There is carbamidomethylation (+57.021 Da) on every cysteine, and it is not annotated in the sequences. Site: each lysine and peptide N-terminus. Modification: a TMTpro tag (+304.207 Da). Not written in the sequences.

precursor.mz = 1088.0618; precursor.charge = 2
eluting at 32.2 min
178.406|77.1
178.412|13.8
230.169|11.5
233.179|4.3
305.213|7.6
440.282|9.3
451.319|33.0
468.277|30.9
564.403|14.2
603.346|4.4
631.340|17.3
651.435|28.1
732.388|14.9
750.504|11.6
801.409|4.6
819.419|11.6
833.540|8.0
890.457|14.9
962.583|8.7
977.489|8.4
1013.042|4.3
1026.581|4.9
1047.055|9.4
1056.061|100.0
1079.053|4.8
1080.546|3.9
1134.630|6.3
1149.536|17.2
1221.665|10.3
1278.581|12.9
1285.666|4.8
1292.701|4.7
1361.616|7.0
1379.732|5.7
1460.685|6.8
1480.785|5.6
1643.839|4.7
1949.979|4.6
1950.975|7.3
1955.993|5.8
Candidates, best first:
- YYTSASGDEM(ox)VSLK, 99%
Formula: C83[13C]14H153N17[15N]4O32S
Share of listed intensity explained: 75%
Bonds covered: 12 of 13
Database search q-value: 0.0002
Protein match: Heat shock protein HSP 90-alpha (HSP90AA1, P07900)
Location: 465-478
Fragment matches: 1056.061: p-CH4SO++ | 451.319: y1+ | 468.277: b1+ | 651.435: y3+ | 631.340: b2+ | 1149.536: b8+ | 732.388: b3+ | 890.457: b5+ | 564.403: y2+ | 1278.581: b9+ | 819.419: b4+ | 750.504: y4+ | 1221.665: y9-CH4SO+ | 440.282: a1+ | 962.583: y6-CH4SO+ | 977.489: b6+ | 833.540: y5-CH4SO+ | 305.213: tag ion | 1361.616: b10-CH4SO+ | 1460.685: b11-CH4SO+ | 1134.630: y8-CH4SO+ | 1379.732: y11-CH4SO+ | 1480.785: y12-CH4SO+ | 1026.581: y6+ | 1079.053: p-H2O++ | 1285.666: y9+ | 1643.839: y13-CH4SO+ | 1292.701: y10-CH4SO+ | 801.409: b4-H2O+ | 603.346: a2+

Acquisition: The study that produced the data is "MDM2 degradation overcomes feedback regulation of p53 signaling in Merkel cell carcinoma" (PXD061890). Biological source: Homo sapiens. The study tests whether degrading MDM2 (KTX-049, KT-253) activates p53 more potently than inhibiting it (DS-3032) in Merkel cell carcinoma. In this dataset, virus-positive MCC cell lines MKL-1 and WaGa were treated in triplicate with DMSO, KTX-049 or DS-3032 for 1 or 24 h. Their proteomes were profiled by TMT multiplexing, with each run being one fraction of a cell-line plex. The enzyme used for digestion was trypsin. Which instrument and fragmentation? Orbitrap Fusion Lumos and HCD.